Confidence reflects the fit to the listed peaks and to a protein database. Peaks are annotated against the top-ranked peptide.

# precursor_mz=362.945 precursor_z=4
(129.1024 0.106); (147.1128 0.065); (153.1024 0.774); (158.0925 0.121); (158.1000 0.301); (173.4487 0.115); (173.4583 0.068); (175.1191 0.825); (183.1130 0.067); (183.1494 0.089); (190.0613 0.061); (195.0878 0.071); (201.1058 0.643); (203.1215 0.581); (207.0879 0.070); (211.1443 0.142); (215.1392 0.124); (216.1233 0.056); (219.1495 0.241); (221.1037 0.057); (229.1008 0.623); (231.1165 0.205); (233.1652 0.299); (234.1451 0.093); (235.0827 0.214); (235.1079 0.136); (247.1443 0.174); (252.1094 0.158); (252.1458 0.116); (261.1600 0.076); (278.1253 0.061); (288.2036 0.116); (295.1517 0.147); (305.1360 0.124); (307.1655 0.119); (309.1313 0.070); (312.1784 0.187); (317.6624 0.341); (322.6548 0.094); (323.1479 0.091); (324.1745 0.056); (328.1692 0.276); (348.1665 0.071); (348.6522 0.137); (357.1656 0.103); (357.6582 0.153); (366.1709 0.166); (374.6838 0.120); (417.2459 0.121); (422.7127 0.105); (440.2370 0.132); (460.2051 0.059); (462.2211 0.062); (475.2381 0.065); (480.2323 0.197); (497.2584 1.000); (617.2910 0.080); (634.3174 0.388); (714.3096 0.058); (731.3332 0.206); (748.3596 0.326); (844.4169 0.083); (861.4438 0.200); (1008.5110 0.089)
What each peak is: y4 497.2584 | y1 175.1191 | internal-PM-CO 201.1058 | internal-PM 229.1008 | internal-MV-CO 203.1215 | y5 634.3174 | y5++ 317.6624 | y6 748.3596 | internal-FL-CO 233.1652 | internal-PMV 328.1692 | internal-VF-CO 219.1495 | y6-NH3 731.3332 | internal-MV 231.1165 | y7 861.4438 | y4-NH3 480.2323 | y2 312.1784 | internal-VF 247.1443 | y6-NH3++ 366.1709 | internal-NH 252.1094 | y2-NH3 295.1517 | b2 211.1443 | y3 440.2370 | y1-NH3 158.0925 | y6++ 374.6838 | y7-NH3++ 422.7127 | internal-HGQ 323.1479 | a2 183.1494 | y8 1008.5110 | y7-NH3 844.4169 | y5-NH3 617.2910 | internal-FL 261.1600 | internal-HG 195.0878 | internal-NHG 309.1313 | internal-PMVF 475.2381 | internal-HGQH 460.2051 | b3-H2O 324.1745
First choice: IPMVFLNHGQHR
ID confidence: 0.99
Modified residues: none
Molecular formula: C65H101N21O15S
Share of listed intensity explained: 70%
Bonds covered: 9 of 11
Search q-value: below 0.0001
Observed mass: 1447.751 Da
Order not fixed by the main ion series: I1-P2, M3-V4

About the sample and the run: The sample originates from Fusobacterium nucleatum subsp. nucleatum ATCC 23726. Sample conditions: strain: ATCC 23726; material: cells; genome: NZ_CP028109.1. Digestion of the proteins employed trypsin. Run on Orbitrap Fusion, fragmented with HCD.